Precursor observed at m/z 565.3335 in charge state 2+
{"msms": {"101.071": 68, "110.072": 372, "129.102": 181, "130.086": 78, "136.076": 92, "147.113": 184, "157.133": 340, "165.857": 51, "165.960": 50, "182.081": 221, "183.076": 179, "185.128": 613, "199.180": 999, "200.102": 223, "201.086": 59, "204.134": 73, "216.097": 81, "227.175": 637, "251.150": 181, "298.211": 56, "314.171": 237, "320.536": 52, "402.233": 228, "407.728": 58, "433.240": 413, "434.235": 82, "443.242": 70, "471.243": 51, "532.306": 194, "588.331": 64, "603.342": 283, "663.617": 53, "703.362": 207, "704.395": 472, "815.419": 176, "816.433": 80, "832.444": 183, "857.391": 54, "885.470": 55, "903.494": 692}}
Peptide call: LLAQTAVSQAK
Confidence: 99%
Chemical formula: C49H88N14O16 | Cleavages seen: 7 of 10 | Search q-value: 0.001 | Precursor neutral mass: 1128.652 Da
Annotation: Imm-Q (101.071) | y1-18 (129.102) | y1-17 (130.086) | y1 (147.113) | internal LA-28 (157.133) | internal LA (185.128) | a2 (199.180) | internal AQ (200.102) | internal SQ (216.097) | b2 (227.175) | b3 (298.211) | y8-18(2+) (407.728) | y4 (433.240) | y9-18(2+) (443.242) | y5 (532.306) | y6 (603.342) | y7 (704.395) | y8-17 (815.419) | y8 (832.444) | y9-18 (885.470) | y9 (903.494)

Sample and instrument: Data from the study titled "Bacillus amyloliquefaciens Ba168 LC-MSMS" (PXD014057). Source organism: Bacillus amyloliquefaciens. Shotgun proteomic profiling of the secreted proteins of the biocontrol strain Bacillus amyloliquefaciens Ba168 to identify antimicrobial proteins active against apple blue mold (Penicillium expansum). A single culture supernatant protein sample was analysed; no comparative groups. Enzymatic digestion was performed using trypsin. Measurements were performed with Q Exactive as the instrument.